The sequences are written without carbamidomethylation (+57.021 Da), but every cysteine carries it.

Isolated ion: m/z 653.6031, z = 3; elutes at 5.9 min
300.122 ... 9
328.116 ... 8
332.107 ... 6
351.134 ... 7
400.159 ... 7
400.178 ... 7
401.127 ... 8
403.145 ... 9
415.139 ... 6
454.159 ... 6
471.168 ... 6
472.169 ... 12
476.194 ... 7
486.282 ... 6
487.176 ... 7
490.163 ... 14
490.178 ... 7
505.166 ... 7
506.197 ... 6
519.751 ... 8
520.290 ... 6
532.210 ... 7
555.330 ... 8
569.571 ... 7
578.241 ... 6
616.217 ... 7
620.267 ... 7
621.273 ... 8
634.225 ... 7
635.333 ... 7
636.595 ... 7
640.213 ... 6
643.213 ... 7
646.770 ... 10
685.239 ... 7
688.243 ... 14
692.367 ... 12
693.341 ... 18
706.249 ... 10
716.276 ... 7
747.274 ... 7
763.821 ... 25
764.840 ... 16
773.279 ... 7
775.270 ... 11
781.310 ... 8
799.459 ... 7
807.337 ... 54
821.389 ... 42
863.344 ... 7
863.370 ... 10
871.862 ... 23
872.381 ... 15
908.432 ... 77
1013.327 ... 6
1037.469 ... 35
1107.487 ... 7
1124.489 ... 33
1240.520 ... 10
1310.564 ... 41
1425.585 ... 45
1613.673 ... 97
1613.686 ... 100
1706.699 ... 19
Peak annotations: 328.116 is b3-H2O, 332.107 is int. DSE, 403.145 is int. TDAD, 415.139 is b4-H2O, 620.267 is y12^2, 635.333 is y6, 646.770 is y13-H2O^2, 763.821 is y15^2, 807.337 is y16^2, 821.389 is y8, 863.344 is y17-NH3^2, 871.862 is y17^2, 908.432 is y9, 1037.469 is y10, 1107.487 is y11-NH3, 1124.489 is y11, 1310.564 is y13, 1425.585 is y14, 1613.673 is y16
Peptide call: DTESTDADSESEGDSTGKK - secure
Mods: none
Molecular formula: C74H119N21O41
Calculated mass: 1957.7872 Da
Share of listed intensity explained: 53%
Bonds covered: 11 of 18
From protein: Cylicin-1 (Cylc1, A0A1B0GR13)
Position in protein: 451-469
Observed mass: 1957.787 Da

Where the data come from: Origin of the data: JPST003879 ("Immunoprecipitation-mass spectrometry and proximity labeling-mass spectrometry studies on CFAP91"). Organism of origin: Mus musculus. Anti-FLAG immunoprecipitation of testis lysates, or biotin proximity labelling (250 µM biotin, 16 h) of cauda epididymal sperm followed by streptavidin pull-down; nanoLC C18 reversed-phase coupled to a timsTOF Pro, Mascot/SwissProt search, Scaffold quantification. Experimental condition: method: nanoLC-MS/MS, timsTOF Pro. Digestion enzyme: trypsin.